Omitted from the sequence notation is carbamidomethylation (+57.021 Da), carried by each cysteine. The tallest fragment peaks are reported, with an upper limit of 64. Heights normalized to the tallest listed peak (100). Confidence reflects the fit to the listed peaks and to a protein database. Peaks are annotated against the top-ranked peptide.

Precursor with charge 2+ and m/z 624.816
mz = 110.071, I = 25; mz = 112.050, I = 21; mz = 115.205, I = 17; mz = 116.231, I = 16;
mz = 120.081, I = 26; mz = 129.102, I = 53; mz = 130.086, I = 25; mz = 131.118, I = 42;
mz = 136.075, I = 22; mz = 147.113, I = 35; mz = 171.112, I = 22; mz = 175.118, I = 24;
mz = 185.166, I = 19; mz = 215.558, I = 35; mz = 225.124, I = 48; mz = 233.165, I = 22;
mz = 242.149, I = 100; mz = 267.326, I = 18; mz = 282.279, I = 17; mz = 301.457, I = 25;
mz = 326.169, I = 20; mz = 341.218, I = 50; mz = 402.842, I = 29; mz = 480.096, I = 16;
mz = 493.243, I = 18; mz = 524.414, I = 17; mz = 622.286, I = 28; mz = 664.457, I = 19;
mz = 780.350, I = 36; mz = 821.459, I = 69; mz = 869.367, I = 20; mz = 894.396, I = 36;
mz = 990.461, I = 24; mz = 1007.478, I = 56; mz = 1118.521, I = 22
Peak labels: 147.113 = y_1 +K | 493.243 = y_4 +NTM | 622.286 = y_5 +E | 780.350 = y_7 +SA | 894.396 = y_8 +N | 1007.478 = y_9 +I | 242.149 = b_2 +IQ | 129.102 = y_1-18 | 130.086 = y_1-17 | 990.461 = y_9-17 | 1118.521 = y_10-17 | 225.124 = b_2-17
Candidate sequences:
1. IQINSAENTMK - very strong, 99%
Molecular formula: C51H89N15O19S
Intensity explained: 45%
Neutral mass: 1247.617 Da

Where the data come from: Source organism: Sus scrofa domesticus. The digesting enzyme was trypsin. The peptide ions were fragmented by HCD; the mass spectrometer was Q Exactive HF.